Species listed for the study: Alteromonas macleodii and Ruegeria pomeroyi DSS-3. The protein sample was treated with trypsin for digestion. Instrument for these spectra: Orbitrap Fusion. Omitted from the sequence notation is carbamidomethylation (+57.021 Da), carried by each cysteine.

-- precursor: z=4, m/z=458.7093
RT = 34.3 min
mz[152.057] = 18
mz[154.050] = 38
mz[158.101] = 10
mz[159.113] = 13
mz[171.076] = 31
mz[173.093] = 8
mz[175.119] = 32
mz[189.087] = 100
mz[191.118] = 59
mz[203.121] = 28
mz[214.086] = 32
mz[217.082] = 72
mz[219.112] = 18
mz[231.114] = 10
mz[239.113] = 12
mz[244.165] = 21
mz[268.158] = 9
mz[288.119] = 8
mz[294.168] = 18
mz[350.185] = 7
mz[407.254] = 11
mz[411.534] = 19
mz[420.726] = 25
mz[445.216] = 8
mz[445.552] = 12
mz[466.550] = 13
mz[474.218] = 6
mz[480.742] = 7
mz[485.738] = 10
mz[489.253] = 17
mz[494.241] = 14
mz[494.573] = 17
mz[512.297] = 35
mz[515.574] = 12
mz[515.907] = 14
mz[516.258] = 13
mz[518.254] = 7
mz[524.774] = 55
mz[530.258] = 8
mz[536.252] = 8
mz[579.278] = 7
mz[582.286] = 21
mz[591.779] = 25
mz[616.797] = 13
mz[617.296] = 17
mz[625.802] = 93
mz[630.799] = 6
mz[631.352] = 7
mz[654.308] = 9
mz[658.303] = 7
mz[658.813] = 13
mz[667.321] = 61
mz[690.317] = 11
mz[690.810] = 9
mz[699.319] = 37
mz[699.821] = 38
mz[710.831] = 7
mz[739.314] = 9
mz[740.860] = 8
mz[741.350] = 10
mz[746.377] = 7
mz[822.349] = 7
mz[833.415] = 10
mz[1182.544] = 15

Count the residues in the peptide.
It contains 16 residues.

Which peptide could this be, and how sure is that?
SEAFM[Oxidation]SDAHGRDHVTR
ID confidence: almost certain, 99%

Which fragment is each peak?
175.119 -> y1, 189.087 -> a2, 191.118 -> int(AF-CO), 217.082 -> b2, 219.112 -> int(AF), 288.119 -> b3, 350.185 -> y9+++, 420.726 -> y7++, 466.550 -> y12+++, 480.742 -> y8-NH3++, 489.253 -> y8++, 512.297 -> y4, 515.574 -> y13+++, 515.907 -> y13+++ M+1, 516.258 -> y9-NH3++, 524.774 -> y9++, 582.286 -> y10++, 616.797 -> y11-H2O++, 617.296 -> y11-NH3++, 625.802 -> y11++, 667.321 -> y12-CH4SO++, 690.317 -> y12-H2O++, 690.810 -> y12-NH3++, 699.319 -> y12++, 699.821 -> y12++ M+1

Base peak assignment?
m/z 189.087, ion a2, the first 2 residues (SE), charge 1+, minus CO.

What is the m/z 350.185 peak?
For m/z 350.185, the assignment is y9+++: the last 9 residues (AHGRDHVTR), charge 3+.